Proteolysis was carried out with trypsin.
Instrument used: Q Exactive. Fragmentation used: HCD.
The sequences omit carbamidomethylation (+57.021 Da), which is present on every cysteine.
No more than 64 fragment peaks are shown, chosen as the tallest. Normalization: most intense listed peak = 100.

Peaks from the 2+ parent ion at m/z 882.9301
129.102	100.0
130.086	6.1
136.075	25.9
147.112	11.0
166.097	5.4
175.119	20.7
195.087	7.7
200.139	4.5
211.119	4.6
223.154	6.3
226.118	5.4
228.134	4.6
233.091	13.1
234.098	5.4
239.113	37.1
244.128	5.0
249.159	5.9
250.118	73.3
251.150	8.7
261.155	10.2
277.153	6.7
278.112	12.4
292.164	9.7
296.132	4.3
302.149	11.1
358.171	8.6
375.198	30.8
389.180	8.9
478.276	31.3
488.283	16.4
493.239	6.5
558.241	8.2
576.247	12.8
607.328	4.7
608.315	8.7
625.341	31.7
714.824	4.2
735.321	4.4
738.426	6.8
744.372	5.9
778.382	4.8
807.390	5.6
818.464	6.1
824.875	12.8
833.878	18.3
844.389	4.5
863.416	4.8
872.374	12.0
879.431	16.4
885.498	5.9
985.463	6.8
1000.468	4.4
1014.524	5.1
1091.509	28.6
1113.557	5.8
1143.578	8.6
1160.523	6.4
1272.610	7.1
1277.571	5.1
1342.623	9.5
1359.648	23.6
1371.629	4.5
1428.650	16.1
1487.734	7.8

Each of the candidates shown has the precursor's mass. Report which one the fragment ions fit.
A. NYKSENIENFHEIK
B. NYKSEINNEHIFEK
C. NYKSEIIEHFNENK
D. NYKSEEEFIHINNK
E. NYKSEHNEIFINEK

Choose D, NYKSEEEFIHINNK. b and y ions matched in the spectrum: 8 for A, 9 for B, 9 for C, 16 for D and 8 for E.

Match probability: 99%
Peak identities:
- 129.102: y1-H2O
- 250.118: a2
- 625.341: y5
- 478.276: IHIN internal
- 375.198: y3
- 136.075: imm(Y)
- 1359.648: y11
- 488.283: y4
- 278.112: b2
- 147.112: y1
- 261.155: y2
- 292.164: YK internal
- 1342.623: y11-NH3
- 389.180: b3-NH3
- 608.315: y5-NH3
- 251.150: IH internal
- 1143.578: y9
- 358.171: y3-NH3
- 1487.734: y12
- 1272.610: y10
- 738.426: y6
- 493.239: b4
- 223.154: IH-CO internal
- 130.086: y1-NH3
- 744.372: y12++
- 885.498: y7
- 1014.524: y8
- 1277.571: b10
- 244.128: y2-NH3
- 228.134: IN internal
- 200.139: IN-CO internal